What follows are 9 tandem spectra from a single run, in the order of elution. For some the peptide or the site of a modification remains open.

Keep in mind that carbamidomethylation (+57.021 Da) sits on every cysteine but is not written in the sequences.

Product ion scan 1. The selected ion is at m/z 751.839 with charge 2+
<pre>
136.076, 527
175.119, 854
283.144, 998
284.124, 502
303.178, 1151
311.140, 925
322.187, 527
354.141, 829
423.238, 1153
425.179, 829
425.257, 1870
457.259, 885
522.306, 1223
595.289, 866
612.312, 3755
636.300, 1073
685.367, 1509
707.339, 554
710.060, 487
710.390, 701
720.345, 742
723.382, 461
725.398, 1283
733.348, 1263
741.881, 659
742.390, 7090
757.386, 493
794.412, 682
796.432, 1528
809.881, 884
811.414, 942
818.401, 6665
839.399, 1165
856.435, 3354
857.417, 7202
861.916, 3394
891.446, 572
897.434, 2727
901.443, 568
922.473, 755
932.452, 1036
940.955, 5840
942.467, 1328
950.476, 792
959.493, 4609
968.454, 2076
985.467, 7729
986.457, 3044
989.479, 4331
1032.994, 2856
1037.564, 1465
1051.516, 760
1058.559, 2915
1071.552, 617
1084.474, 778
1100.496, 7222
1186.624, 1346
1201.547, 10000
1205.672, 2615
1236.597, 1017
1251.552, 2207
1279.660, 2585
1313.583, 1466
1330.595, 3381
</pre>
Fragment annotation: 175.119 y1 +R | 322.187 y2 +F | 423.238 y3 +T | 522.306 y4 +V | 685.367 y5 +Y | 742.390 y6 +G | 856.435 y7 +N | 985.467 y8 +E | 1100.496 y9 +D | 1201.547 y10 +T | 1330.595 y11 +E | 839.399 y7-NH3 | 968.454 y8-NH3 | 1313.583 y11-NH3 | 284.124 b3-H2O | 136.076 Imm-Y
Candidates, best first:
1) ATETDENGYVTFR: very likely, 90%
Calculated monoisotopic mass: 1501.6685 Da
Cleavages seen: 11 of 12
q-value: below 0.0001
Measured neutral mass: 1501.663 Da
Apparently also in the isolation window: QGGAGAVYALPPDQR, 2+, precursor 750.39. Ions: 303.178 y2 | 612.312 y5 | 725.398 y6 | 796.432 y7 | 959.493 y8 | 1058.559 y9 | 1186.624 y11

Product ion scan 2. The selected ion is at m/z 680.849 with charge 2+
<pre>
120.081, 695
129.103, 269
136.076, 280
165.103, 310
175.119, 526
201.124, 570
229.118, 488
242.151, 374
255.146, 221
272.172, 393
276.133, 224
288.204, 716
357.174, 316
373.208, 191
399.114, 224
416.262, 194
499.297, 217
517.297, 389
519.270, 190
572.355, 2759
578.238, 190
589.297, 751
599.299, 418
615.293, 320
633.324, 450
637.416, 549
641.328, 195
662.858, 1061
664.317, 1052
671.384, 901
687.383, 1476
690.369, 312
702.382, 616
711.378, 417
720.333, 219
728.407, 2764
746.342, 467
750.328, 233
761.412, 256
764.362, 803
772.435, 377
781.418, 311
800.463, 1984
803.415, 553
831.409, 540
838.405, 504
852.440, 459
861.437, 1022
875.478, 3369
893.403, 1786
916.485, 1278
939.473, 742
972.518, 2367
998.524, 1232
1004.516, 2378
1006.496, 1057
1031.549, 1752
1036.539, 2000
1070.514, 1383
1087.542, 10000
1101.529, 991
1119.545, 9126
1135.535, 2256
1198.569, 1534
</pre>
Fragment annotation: 175.119 y1 +R | 272.172 y2 +P | 499.297 y4 +NL | 671.384 y6 +TA | 728.407 y7 +G | 875.478 y8 +F | 1004.516 y9 +E | 1119.545 y10 +D | 242.151 b2 +LQ | 357.174 b3 +D | 255.146 y2-NH3 | 711.378 y7-NH3 | 1101.529 y10-H2O | 120.081 Imm-F
Candidates, best first:
1) LQDEFGTANLPR: near certain, 99%
Calculated monoisotopic mass: 1359.6783 Da
Cleavages seen: 8 of 11
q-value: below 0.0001
Measured neutral mass: 1359.683 Da

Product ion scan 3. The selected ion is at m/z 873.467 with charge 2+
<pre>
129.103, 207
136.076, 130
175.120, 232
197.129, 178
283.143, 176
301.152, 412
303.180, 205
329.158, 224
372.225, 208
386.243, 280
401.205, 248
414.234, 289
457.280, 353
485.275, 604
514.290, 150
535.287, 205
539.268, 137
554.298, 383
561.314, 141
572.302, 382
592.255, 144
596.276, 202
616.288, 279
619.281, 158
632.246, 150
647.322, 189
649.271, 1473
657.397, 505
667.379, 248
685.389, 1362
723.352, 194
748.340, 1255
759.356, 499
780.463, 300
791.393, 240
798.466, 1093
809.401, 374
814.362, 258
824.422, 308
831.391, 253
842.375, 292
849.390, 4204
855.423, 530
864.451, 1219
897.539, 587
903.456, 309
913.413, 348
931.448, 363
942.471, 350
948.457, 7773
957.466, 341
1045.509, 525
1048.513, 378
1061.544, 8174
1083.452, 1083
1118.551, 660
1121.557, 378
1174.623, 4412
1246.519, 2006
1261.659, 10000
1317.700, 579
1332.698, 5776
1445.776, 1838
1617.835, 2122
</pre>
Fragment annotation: 175.120 y1 +R | 303.180 y2 +Q | 592.255 y4 +CE | 649.271 y5 +G | 748.340 y6 +V | 849.390 y7 +T | 948.457 y8 +V | 1061.544 y9 +I | 1174.623 y10 +L | 1261.659 y11 +S | 1332.698 y12 +A | 1445.776 y13 +L | 1617.835 y15 +GD | 301.152 b3 +KGD | 414.234 b4 +L | 485.275 b5 +A | 572.302 b6 +S | 685.389 b7 +L | 798.466 b8 +I | 897.539 b9 +V | 632.246 y5-NH3 | 831.391 y7-H2O | 931.448 y8-NH3 | 283.143 b3-H2O | 554.298 b6-H2O | 667.379 b7-H2O | 780.463 b8-H2O | 386.243 a4 | 457.280 a5 | 657.397 a7 | 864.451 parent-H2O++
Candidates, best first:
1) KGDLASLIVTVGCEQR: near certain, 99%
Calculated monoisotopic mass: 1744.9142 Da
Cleavages seen: 13 of 15
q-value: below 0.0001
Measured neutral mass: 1744.919 Da

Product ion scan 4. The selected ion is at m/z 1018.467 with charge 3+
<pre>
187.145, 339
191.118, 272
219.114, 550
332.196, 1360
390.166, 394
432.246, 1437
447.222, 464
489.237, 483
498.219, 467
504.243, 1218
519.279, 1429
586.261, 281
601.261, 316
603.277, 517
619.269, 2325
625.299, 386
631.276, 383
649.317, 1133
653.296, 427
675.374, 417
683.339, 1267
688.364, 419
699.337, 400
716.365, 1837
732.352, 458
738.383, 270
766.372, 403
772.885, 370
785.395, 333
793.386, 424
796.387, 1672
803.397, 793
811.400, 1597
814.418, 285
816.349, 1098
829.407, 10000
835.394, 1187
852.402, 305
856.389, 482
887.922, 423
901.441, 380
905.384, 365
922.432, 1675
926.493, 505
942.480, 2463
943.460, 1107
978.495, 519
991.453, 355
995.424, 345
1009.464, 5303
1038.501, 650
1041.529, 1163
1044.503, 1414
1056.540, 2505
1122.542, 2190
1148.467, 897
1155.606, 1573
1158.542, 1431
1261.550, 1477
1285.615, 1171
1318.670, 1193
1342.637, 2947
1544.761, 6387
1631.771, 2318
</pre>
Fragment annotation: 432.246 y4 | 519.279 y5 +S | 675.374 y7 +GV | 835.394 y8 +C | 922.432 y9 +S | 1009.464 y10 +S | 1122.542 y11 +I | 1285.615 y12 +Y | 1342.637 y13 +G | 887.922 y17++ | 991.453 y10-H2O | 631.276 b5-H2O | 816.349 b7-H2O | 1148.467 b10-H2O | 1261.550 b11-H2O | 653.296 PTSFGY internal
Candidates, best first:
1) ELYNENACATLPTSFGYISSCGVSPSTK: very likely, 90%
Calculated monoisotopic mass: 3052.3794 Da
Cleavages seen: 10 of 27
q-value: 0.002
Measured neutral mass: 3052.379 Da

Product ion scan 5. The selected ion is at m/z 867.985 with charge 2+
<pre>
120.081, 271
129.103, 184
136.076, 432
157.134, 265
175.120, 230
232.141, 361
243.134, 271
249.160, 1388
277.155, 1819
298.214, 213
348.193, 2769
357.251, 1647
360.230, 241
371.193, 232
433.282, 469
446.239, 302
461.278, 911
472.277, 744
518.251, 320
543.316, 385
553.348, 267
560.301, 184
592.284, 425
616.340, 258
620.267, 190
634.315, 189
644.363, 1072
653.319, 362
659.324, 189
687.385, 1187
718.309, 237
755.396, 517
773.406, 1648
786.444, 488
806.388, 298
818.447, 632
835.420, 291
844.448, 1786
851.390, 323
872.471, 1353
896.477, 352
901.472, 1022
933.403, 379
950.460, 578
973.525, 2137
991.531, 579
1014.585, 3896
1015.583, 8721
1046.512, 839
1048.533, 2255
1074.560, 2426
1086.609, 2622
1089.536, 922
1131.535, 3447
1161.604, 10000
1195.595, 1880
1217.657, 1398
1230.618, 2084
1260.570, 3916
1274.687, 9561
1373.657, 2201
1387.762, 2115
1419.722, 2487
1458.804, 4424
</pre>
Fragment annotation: 357.251 y3 +PLK | 472.277 y4 +D | 543.316 y5 +A | 644.363 y6 +T | 773.406 y7 +E | 872.471 y8 +V | 973.525 y9 +T | 1074.560 y10 +T | 1161.604 y11 +S | 1274.687 y12 +I | 1387.762 y13 +I | 1458.804 y14 +A | 786.444 y15++ +I | 277.155 b2 +YI | 348.193 b3 +A | 461.278 b4 +I | 129.103 y1-H2O | 755.396 y7-H2O | 249.160 a2 | 433.282 a4 | 298.214 IAI internal | 136.076 Imm-Y
Candidates, best first:
1) YIAIISTTVETADPLK: near certain, 99%
Calculated monoisotopic mass: 1733.9451 Da
Cleavages seen: 13 of 15
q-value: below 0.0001
Measured neutral mass: 1733.955 Da
Apparently also in the isolation window: VIFLEDDDVAAVVDGR, 2+, precursor 866.94. Ions: 175.120 y1 | 232.141 y2 | 360.230 b3 | 446.239 y4 | 616.340 y6 | 901.472 y9 | 1046.512 b9 | 1131.535 y11 | 1260.570 y12 | 1373.657 y13

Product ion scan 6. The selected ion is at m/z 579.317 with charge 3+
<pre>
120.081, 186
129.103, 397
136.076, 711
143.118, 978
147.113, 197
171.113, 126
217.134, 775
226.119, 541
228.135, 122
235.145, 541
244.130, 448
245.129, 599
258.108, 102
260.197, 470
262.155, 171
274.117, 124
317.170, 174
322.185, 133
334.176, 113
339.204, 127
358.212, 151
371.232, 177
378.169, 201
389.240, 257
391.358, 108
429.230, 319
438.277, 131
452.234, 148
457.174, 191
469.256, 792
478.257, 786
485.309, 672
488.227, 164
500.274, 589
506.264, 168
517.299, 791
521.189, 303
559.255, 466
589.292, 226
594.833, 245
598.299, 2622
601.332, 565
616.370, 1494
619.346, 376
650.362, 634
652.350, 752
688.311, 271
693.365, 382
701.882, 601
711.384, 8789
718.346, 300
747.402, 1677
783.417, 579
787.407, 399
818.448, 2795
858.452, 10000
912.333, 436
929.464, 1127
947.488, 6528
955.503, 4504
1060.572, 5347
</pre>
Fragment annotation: 147.113 y1 +K | 260.197 y2 +L | 389.240 y3 +E | 517.299 y4 +Q | 616.370 y5 +V | 747.402 y6 +M | 818.448 y7 +A | 947.488 y8 +E | 1060.572 y9 +L | 594.833 y10++ +K | 652.350 y11++ +D | 701.882 y12++ +V | 783.417 y13++ +Y | 171.113 b2 +GI | 334.176 b3 +Y | 129.103 y1-H2O | 371.232 y3-H2O | 500.274 y4-NH3 | 693.365 y12-NH3++ | 143.118 a2 | 228.135 VQ internal | 244.130 DK internal | 258.108 QE internal | 378.169 YVD internal | 506.264 YVDK internal | 136.076 Imm-Y
Candidates, best first:
1) GIYVDKLEAMVQELK: near certain, 99%
Calculated monoisotopic mass: 1734.9226 Da
Cleavages seen: 13 of 14
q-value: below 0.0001
Measured neutral mass: 1734.929 Da
Apparently also in the isolation window: SDPFLEFFR, 2+, precursor 579.29. Ions: 322.185 y2 | 469.256 y3 | 598.299 y4 | 711.384 y5 | 858.452 y6 | 955.503 y7

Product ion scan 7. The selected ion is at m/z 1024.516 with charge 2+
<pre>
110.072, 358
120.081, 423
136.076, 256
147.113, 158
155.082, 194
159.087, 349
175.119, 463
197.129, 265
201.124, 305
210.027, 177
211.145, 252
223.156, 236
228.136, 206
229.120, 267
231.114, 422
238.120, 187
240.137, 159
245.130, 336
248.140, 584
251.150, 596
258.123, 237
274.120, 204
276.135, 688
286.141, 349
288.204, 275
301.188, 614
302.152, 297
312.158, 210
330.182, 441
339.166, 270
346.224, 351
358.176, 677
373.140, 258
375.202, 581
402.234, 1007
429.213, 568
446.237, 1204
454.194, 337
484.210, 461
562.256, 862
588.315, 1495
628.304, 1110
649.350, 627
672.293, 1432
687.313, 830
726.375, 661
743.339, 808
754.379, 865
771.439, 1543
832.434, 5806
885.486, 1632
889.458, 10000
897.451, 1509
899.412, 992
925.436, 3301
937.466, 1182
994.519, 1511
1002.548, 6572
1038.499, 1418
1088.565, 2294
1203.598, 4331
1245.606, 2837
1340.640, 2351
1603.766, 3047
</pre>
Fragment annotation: 147.113 y1 +K | 301.188 y3 +GP | 402.234 y4 +T | 588.315 y5 +W | 832.434 y7 +PF | 889.458 y8 +G | 1002.548 y9 +L | 1245.606 y11 +NE | 276.135 b2 +QF | 375.202 b3 +V | 446.237 b4 +A | 258.123 b2-H2O | 358.176 b3-NH3 | 429.213 b4-NH3 | 672.293 b6-H2O | 899.412 b8-H2O | 248.140 a2 | 155.082 GP internal | 228.136 LN internal | 245.130 PF internal | 286.141 VAD internal | 302.152 GPF internal | 120.081 Imm-F
Candidates, best first:
1) QFVADELNELGPFWTGPK: near certain, 99%
Calculated monoisotopic mass: 2047.0051 Da
Cleavages seen: 11 of 17
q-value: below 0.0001
Measured neutral mass: 2047.017 Da

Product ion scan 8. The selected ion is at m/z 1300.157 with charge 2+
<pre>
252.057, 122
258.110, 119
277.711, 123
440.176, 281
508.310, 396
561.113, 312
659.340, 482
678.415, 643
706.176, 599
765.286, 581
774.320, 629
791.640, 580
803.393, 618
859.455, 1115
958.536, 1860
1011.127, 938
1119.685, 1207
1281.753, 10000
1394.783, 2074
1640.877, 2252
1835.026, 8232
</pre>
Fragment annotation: 659.340 y6 | 859.455 y8 +TV | 958.536 y9 +V | 1281.753 y12 +PII | 1835.026 y17 | 765.286 b7 | 440.176 b5-H2O | 258.110 AGE internal
Candidates, best first:
1) EAAGECFPVEDIPIIVTVGEIANR: toss-up, 60%
Measured neutral mass: 2598.299 Da

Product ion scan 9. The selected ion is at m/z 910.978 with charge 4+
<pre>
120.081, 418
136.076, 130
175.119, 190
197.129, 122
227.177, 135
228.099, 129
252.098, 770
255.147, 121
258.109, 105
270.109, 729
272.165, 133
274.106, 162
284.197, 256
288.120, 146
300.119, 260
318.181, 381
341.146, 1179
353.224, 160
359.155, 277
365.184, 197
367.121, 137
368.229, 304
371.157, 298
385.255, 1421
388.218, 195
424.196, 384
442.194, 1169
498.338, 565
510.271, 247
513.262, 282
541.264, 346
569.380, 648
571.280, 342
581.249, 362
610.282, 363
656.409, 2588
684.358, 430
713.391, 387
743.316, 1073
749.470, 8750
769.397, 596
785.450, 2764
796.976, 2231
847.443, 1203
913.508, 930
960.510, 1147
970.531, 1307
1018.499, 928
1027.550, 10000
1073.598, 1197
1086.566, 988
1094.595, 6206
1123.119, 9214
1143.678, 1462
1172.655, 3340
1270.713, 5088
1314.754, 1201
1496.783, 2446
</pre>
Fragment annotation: 175.119 y1 +R | 749.470 y7 | 1094.595 y19++ | 1123.119 y20++ +G | 1172.655 y21++ +V | 1270.713 y23++ +PV | 288.120 b3 +(+42.01)-ASS | 359.155 b4 +A | 255.147 y2-NH3 | 270.109 b3-H2O | 341.146 b4-H2O | 197.129 PV internal | 258.109 DAA internal | 274.106 SDA internal | 300.119 PSD internal | 371.157 APSD internal | 442.194 PSDAA internal | 541.264 PSDAAV internal | 120.081 Imm-F
Candidates, best first:
1) (+42.01)-ASSAPSDAAVSDPVVGPPPVLCIFPFRDPALPVPR: toss-up, 60%
Measured neutral mass: 3639.883 Da
Apparently also in the isolation window: LGFYGLDESDLDKVFHLPTTTFIGGQESALPLR, 4+, precursor 909.97. Ions: 318.181 b3 | 385.255 y3 | 498.338 y4 | 569.380 y5 | 656.409 y6 | 785.450 y7 | 913.508 y8 | 970.531 y9 | 1027.550 y10

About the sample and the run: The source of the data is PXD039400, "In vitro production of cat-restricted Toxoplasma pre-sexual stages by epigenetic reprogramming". The study's record names Homo sapiens and Toxoplasma gondii RH. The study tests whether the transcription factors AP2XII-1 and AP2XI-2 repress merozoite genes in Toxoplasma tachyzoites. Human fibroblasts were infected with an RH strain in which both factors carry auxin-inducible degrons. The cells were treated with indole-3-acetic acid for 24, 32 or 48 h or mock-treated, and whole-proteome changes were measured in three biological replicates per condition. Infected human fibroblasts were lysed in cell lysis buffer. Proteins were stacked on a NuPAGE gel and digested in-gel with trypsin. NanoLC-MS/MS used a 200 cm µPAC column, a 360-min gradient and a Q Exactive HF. The sample: strain: RH AP2XII-1 mAID / AP2XI-2 mAID; material: infected human foreskin fibroblast cells; genotype: AP2XII-1 and AP2XI-2 conditional double knockdown (auxin-inducible degron); treatment: indole-3-acetic acid (AP2 depletion); time: 48 h; medium: DMEM with 10% fetal bovine serum. Enzyme: trypsin. Instrument = Q Exactive HF.